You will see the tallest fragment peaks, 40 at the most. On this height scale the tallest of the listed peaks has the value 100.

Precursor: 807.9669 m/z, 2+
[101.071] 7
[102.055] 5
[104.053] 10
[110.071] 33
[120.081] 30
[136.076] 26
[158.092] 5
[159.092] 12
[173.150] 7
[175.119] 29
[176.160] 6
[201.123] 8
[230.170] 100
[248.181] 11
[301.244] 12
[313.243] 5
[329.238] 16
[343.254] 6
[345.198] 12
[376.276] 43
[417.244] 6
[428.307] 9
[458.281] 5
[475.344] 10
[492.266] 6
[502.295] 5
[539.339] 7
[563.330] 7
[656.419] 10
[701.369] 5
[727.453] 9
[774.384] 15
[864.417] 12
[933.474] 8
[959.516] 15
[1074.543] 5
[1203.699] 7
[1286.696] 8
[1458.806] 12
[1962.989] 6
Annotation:
y1+ +R	175.119
y3+ +LE	417.244
y8+	959.516
y9+ +D	1074.543
y11+ +VL	1286.696
b1+ +[TMT6plex]-V	329.238
b2+ +V	428.307
b4+ +LD	656.419
b5+ +A	727.453
y1-NH3+	158.092
a1+	301.244
imm(Q)	101.071
imm(E)	102.055
tag ion	230.170
Proposed sequence: [TMT6plex]-VVLDAITQELER (very strong)
Formula: C68[13C]4H124N17[15N]O23
Calculated mass: 1613.9191 Da
Precursor error: +0.1 ppm
Backbone bonds with an ion: 7 of 11
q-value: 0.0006
From protein: SWI/SNF-related matrix-associated actin-dependent regulator of chromatin subfamily A-like protein 1 (SMARCAL1, Q9NZC9)
Protein's organism: Homo sapiens
Measured neutral mass: 1613.919 Da
Stretches of unproven order: I6-E9, L10-E11

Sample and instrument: Origin (species): Homo sapiens. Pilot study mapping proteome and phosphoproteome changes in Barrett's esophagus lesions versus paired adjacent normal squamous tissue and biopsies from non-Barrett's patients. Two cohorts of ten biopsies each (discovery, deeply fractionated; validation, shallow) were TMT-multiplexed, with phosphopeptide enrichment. Recorded for this sample: material: esophageal biopsy; multiplexed: Barrett's esophagus, paired adjacent normal and non-Barrett's control biopsies. Proteolysis was carried out with trypsin. Note that the instrument was Q Exactive HF-X. Fragment peaks have been charge-reduced to 1+ wherever their charge could be determined.